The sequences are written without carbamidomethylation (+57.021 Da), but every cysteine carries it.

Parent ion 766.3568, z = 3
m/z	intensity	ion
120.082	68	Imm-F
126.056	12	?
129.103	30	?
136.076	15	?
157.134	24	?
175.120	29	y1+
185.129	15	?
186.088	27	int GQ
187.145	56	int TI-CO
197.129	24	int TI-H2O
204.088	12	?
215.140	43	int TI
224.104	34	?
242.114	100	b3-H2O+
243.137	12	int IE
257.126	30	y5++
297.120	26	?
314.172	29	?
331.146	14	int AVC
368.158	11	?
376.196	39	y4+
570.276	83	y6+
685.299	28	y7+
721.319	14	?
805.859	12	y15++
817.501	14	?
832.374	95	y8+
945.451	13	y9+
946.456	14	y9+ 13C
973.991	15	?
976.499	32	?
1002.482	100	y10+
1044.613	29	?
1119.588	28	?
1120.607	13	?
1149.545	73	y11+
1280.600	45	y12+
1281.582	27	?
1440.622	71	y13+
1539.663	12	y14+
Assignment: ASTIEGQAVCMFGIFDGHGGSR
How sure: 99%
Precursor mass error: +5.3 ppm; Intensity explained: 72%; Cleavages seen: 13 of 21; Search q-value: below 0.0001; Measured neutral mass: 2296.049 Da

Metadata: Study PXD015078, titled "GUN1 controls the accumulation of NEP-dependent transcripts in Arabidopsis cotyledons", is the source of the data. The sample material stems from Arabidopsis thaliana. Sample conditions: strain: Col-0; genotype: wild type; material: seedlings (cotyledons); treatment: none (no lincomycin); time: 6 days after sowing; extract: soluble protein fraction. The proteins underwent trypsin digestion. Spectra from Q Exactive.